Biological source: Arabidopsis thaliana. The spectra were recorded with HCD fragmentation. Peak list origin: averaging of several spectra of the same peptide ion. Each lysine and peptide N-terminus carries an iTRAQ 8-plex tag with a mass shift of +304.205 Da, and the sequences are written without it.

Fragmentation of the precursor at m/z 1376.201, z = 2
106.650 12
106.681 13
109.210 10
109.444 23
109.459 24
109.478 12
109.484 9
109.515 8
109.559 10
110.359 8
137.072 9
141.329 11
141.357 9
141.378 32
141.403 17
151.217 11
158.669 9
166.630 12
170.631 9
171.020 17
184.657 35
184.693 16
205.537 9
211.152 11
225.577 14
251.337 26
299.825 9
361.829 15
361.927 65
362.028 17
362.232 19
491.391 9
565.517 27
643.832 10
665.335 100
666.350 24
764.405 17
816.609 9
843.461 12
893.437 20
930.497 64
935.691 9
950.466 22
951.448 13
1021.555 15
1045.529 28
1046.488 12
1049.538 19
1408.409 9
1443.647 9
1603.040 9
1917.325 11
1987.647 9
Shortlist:
  GTSDVEGVVTLTQDDSGPTTVNVR, 90%
Modified residues: only the fixed ones
Monoisotopic mass: 2750.3877 Da
Explained intensity: 33%
Bonds covered: 9 of 23
Taxon: Arabidopsis thaliana
Peaks accounted for: 362.232 -> b1; 665.335 -> b4; 764.405 -> b5; 843.461 -> y8; 893.437 -> b6; 930.497 -> y9; 950.466 -> b7; 1021.555 -> a8; 1045.529 -> y10; 1049.538 -> b8